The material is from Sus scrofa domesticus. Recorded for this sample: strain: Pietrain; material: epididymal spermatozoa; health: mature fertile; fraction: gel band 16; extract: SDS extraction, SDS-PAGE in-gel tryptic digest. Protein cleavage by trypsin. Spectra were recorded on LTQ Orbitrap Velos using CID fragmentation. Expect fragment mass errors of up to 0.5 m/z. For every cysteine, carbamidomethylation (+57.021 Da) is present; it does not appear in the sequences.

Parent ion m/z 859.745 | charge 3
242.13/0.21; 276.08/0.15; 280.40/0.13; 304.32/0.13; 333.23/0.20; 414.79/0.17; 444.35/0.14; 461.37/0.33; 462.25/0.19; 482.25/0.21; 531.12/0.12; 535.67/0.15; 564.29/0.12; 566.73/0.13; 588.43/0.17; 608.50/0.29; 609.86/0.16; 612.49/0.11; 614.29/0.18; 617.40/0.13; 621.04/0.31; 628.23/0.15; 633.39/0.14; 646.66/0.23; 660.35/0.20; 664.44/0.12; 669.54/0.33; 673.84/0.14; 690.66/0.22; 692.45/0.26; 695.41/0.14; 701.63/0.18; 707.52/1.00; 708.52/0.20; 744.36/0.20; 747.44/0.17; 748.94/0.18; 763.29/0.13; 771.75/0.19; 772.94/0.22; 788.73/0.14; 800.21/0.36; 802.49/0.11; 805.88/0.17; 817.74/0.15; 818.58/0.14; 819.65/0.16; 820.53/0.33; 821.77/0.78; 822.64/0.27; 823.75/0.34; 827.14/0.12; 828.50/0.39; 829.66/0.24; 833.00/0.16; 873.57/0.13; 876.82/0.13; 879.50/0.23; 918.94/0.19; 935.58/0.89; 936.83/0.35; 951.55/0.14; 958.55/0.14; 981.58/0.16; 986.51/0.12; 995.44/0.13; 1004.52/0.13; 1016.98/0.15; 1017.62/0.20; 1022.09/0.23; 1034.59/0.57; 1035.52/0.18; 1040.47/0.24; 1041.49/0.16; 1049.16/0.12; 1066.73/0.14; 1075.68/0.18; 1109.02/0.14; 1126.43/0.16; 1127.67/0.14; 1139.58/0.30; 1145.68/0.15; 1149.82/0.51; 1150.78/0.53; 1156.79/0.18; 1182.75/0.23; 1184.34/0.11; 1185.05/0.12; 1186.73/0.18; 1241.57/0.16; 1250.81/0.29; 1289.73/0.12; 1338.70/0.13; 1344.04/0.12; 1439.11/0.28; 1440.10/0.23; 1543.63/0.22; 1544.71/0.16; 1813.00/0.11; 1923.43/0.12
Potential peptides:
1. DCGIM[Oxidation]DGKM[Oxidation]VTSTDVDIVFSKVK (99%)
Modifications: oxidation on M5 and oxidation on M9; Calculated mass: 2576.2172 Da; Share of listed intensity explained: 39%; Backbone bonds with an ion: 14 of 22; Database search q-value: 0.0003; Protein: Tubulin polymerization promoting protein family member 2 (TPPP2, A0A8D0QLY7); Protein positions: 36-58; Protein's organism: Sus scrofa; Observed mass: 2576.213 Da; Order taken from the database: D1-C2, M5-G7, K8-M9, V15-D16, S20-K23
Fragment matches: 461.37: y4+; 608.50: y5+ +F; 707.52: y6+ +V; 820.53: y7+ +I; 1034.59: y9+ +VD; 1149.82: y10+ +D; 1250.81: y11+ +T; 669.54: y12++ +S; 1813.00: y16+; 1066.73: y19++ +M[Oxidation]DG; 276.08: b2+ +DC; 333.23: b3+ +G; 1040.47: b9+; 1139.58: b10+ +V; 621.04: b11++ +T; 664.44: b12++ +S; 1543.63: b14+ +TD; 879.50: b16++ +VD; 444.35: y4-NH3+; 1017.62: y9-NH3+; 821.77: b15++ or y22+++; 935.58: y8+ or y17++; 708.52: y6+ iso1; 1035.52: y9+ iso1; 1041.49: b9+ iso1; 1544.71: b14+ iso1